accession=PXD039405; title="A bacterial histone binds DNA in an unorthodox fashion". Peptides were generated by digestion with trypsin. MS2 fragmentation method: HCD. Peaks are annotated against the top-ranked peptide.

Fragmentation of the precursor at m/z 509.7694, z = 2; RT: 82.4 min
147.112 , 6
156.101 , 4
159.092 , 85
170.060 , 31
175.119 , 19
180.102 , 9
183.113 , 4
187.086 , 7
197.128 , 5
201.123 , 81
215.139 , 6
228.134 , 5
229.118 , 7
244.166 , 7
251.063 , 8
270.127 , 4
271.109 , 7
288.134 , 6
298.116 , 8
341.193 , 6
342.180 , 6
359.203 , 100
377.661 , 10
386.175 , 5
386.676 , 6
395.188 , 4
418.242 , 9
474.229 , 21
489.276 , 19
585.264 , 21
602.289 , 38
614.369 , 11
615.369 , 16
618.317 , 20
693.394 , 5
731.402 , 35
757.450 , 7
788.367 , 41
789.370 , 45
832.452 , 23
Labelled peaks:
y1 +R: 175.119
y4 +SGV: 418.242
y5 +A: 489.276
y6 +E: 618.317
y7 +L: 731.402
y8 +T: 832.452
b2 +WT: 288.134
b2-H2O: 270.127
Imm-W: 159.092
Interpretation: WTLEASGVR - secure, 99%
Chemical formula: C45H71N13O14
Monoisotopic mass: 1017.5243 Da
Precursor mass error: -0.1 ppm
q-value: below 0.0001
Protein: Uncharacterized protein (B9G79_17835, A0A1Z3NCY4)
Neutral mass: 1017.524 Da
Apparently also in the isolation window: DIWQDPSR, 2+, precursor 508.74. Ions: b2 229.118, y3 359.203, y4 474.229, y5 602.289, y6 788.367